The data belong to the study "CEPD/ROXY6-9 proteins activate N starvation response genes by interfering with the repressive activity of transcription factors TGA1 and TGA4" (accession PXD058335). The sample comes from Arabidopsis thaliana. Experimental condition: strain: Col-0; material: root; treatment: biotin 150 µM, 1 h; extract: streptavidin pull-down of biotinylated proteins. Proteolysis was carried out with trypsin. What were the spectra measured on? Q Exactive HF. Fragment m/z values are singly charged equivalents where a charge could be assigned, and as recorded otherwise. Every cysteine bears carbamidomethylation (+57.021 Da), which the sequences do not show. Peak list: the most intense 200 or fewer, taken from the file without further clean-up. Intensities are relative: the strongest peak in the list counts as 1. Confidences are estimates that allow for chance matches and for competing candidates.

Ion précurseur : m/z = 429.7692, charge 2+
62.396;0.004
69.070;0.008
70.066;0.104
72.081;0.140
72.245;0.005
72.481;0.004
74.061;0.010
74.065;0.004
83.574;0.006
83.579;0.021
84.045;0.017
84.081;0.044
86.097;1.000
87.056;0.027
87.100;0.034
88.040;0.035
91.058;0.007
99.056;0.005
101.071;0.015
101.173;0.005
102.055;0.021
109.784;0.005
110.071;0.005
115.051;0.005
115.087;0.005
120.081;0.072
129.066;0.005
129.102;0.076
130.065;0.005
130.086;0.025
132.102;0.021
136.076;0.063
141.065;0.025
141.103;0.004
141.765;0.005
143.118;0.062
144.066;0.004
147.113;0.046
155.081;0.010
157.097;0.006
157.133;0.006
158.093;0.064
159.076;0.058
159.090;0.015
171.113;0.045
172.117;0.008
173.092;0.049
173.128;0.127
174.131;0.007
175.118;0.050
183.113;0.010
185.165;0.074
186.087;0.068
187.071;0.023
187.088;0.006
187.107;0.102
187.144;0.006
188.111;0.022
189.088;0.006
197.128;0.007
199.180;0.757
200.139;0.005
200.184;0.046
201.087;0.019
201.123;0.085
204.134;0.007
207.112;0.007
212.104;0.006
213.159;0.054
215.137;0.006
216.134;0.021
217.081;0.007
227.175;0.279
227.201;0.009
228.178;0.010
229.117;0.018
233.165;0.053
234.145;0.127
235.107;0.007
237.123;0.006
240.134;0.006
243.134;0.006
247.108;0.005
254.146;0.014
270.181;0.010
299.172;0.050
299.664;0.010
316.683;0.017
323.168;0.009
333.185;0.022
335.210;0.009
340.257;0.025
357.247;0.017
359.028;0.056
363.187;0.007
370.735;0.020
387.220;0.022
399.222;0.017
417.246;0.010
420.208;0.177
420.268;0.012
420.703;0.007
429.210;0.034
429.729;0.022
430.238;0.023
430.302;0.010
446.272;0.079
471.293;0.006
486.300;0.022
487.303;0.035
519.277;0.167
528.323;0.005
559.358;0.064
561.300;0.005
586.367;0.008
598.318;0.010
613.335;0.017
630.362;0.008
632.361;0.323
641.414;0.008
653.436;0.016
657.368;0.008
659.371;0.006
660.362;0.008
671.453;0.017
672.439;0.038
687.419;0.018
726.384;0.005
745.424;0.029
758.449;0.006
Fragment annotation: y1 +K = 147.113; y2 +S = 234.145; y3 +E = 363.187; y4 +G = 420.208; y5 +V = 519.277; y6 +I = 632.361; y6^2+ = 316.683; b2 +LI = 227.175; b3 +I = 340.257; y1-18 = 129.102; y1-17 = 130.086; y2-18 = 216.134; a2 = 199.180; int(VG) = 157.097; int(GE-28) = 159.076; int(IV-28) = 185.165; int(GE) = 187.071; int(ES-28) = 189.088; int(IV) = 213.159; int(ES) = 217.081; int(IVG) = 270.181; int(IVGE) = 399.222; imm V = 72.081; imm E-18 = 84.045; imm K-17 = 84.081; imm L/I = 86.097; imm E = 102.055; imm L/I isotope = 87.100; a2 isotope = 200.184; b2 isotope = 228.178
Peptide: LIIVGESK
Confidence in the match: high
Modified residues: none | Formula: C39H71N9O12 | Intensity explained: 63% | Backbone bonds with an ion: 6 of 7 | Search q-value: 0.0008